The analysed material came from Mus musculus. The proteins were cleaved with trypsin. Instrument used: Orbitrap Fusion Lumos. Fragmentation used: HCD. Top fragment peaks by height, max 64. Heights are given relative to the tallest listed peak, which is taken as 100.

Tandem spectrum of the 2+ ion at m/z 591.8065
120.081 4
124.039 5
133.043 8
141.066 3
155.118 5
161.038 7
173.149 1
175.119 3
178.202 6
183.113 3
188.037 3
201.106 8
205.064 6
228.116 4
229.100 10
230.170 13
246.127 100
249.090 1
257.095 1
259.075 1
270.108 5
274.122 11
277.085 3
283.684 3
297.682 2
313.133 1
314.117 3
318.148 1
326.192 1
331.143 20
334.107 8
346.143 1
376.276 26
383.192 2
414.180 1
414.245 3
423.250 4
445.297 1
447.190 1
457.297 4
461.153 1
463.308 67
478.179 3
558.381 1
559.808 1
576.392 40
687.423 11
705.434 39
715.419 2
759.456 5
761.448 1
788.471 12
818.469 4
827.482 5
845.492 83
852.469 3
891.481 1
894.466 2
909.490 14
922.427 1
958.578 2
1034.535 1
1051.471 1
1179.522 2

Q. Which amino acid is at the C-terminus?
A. The residue is lysine (K).

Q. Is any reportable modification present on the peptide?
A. Yes. What should be reported: carbamidomethylation on C1, oxidation on M4 and a TMT 6/10/11-plex tag on K8.

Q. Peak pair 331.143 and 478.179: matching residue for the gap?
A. The observed gap, 147.036, agrees with the residue mass of methionine (M) with oxidation, 147.035.

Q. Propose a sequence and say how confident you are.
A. C(+57.02)IGM(+15.99)ELSK(+229.16) - 99%

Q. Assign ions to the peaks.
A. 376.276 = y1; 463.308 = y2; 576.392 = y3; 705.434 = y4; 852.469 = y5; 909.490 = y6; 274.122 = b2; 331.143 = b3; 478.179 = b4; 445.297 = y2-H2O; 558.381 = y3-H2O; 687.423 = y4-H2O; 788.471 = y5-CH4SO; 845.492 = y6-CH4SO; 891.481 = y6-H2O; 958.578 = y7-CH4SO; 313.133 = b3-H2O; 414.180 = b4-CH4SO; 133.043 = a1; 246.127 = a2; 559.808 = prec-CH4SO++; 205.064 = internal GM(+15.99); 249.090 = internal M(+15.99)E-CO; 259.075 = internal M(+15.99)E-H2O; 277.085 = internal M(+15.99)E; 318.148 = internal IGM(+15.99); 334.107 = internal GM(+15.99)E; 447.190 = internal IGM(+15.99)E; 230.170 = intact tag

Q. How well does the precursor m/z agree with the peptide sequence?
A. Calc. m/z 591.8066, error -0.2 ppm.